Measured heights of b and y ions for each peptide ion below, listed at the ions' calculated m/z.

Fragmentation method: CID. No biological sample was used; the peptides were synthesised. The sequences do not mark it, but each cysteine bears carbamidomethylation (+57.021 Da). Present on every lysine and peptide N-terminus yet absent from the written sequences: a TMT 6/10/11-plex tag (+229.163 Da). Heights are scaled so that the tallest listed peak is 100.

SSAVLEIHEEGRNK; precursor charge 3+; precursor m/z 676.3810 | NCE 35
	317.202[5%] b1
	323.714[3%] y3^2+
	352.224[25%] y4^2+
	376.276[13%] y1
	404.234[5%] b2
	416.746[21%] y5^2+
	475.271[17%] b3
	481.267[4%] y6^2+
	490.319[13%] y2
	533.808[14%] b8^2+
	549.796[14%] y7^2+
	574.340[24%] b4
	598.330[26%] b9^2+
	606.338[100%] y8^2+
	646.420[13%] y3
	662.851[22%] b10^2+
	687.424[16%] b5
	691.362[4%] b11^2+
	703.441[8%] y4
	727.402[18%] y10^2+
	769.412[17%] b12^2+
	776.936[17%] y11^2+
	812.454[16%] y12^2+
	816.466[53%] b6
	826.434[18%] b13^2+
	832.484[8%] y5
	855.970[17%] y13^2+
	929.551[21%] b7
	961.526[5%] y6
	1066.609[3%] b8
	1098.585[4%] y7
	1195.652[13%] b9
	1211.669[1%] y8
	1324.695[4%] b10
	1340.712[1%] y9

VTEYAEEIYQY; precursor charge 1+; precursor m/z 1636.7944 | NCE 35
	559.329[8%] b3
	722.392[13%] b4
	793.429[15%] b5
	922.472[30%] b6
	1051.515[88%] b7
	1164.599[100%] b8
	1327.662[54%] b9
	1455.720[55%] b10

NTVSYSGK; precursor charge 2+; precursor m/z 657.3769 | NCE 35
	342.200[3%] y4^2+
	344.213[31%] b1
	376.276[26%] y1
	433.297[26%] y2
	435.250[3%] y6^2+
	445.261[41%] b2
	485.774[6%] y7^2+
	520.329[47%] y3
	544.329[50%] b3
	631.361[44%] b4
	683.393[34%] y4
	770.425[100%] y5
	794.425[20%] b5
	869.493[45%] y6
	881.457[17%] b6
	938.478[10%] b7
	970.541[36%] y7

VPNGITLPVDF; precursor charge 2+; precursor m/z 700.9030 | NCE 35
	281.113[2%] y2
	329.239[4%] b1
	477.234[79%] y4
	590.318[6%] y5
	597.356[2%] b4
	691.366[9%] y6
	710.440[10%] b5
	811.488[6%] b6
	924.572[100%] b7
	1021.624[5%] b8
	1072.567[4%] y10
	1120.693[3%] b9

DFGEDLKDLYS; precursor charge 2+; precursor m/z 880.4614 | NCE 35
	345.197[11%] b1
	492.266[8%] b2
	549.287[4%] b3
	606.321[1%] y8^2+
	632.353[14%] b7^2+
	678.330[7%] b4
	689.866[100%] b8^2+
	708.366[1%] y10^2+
	746.408[43%] b9^2+
	793.357[45%] b5
	827.940[55%] b10^2+
	854.482[4%] y5
	906.441[3%] b6
	967.566[29%] y6
	1082.593[8%] y7
	1211.636[1%] y8
	1268.657[5%] y9
	1415.726[8%] y10

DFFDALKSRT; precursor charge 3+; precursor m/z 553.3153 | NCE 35
	345.197[4%] b1
	452.793[100%] y6^2+
	492.266[2%] b2
	510.306[1%] y7^2+
	583.840[2%] y8^2+
	639.334[2%] b3
	648.374[7%] b7^2+
	657.374[8%] y9^2+
	691.890[3%] b8^2+
	720.457[1%] y4
	754.361[54%] b4
	825.398[3%] b5

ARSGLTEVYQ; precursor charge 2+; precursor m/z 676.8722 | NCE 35
	301.207[5%] b1
	310.140[29%] y2
	357.727[2%] b5^2+
	408.250[5%] b6^2+
	409.208[3%] y3
	457.308[55%] b2
	472.772[100%] b7^2+
	522.306[74%] b8^2+
	526.772[4%] y9^2+
	538.251[10%] y4
	544.340[8%] b3
	601.362[12%] b4
	603.838[85%] b9^2+
	639.298[11%] y5
	714.446[7%] b5
	752.383[2%] y6
	809.404[1%] y7
	815.494[7%] b6
	896.436[2%] y8
	944.536[31%] b7
	1043.605[57%] b8
	1052.537[5%] y9
	1206.668[24%] b9

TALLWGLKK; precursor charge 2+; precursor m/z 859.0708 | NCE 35
	331.218[18%] b1
	376.276[29%] y1
	402.255[38%] b2
	452.323[8%] y4^2+
	515.339[79%] b3
	545.363[18%] y5^2+
	601.905[10%] y6^2+
	628.423[89%] b4
	658.447[9%] y7^2+
	671.437[27%] b8^2+
	693.966[19%] y8^2+
	733.534[34%] y2
	814.502[46%] b5
	846.618[12%] y3
	871.524[16%] b6
	903.639[100%] y4
	984.608[15%] b7
	1089.719[96%] y5
	1202.802[47%] y6
	1315.887[20%] y7
	1341.866[23%] b8
	1386.924[17%] y8

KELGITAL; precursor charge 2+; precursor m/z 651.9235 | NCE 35
	304.187[1%] y3
	443.792[41%] b4^2+
	500.334[74%] b5^2+
	550.858[100%] b6^2+
	586.376[80%] b7^2+
	587.428[48%] b1
	716.419[6%] y7
	829.555[4%] b3
	886.576[6%] b4
	999.660[13%] b5
	1100.708[2%] b6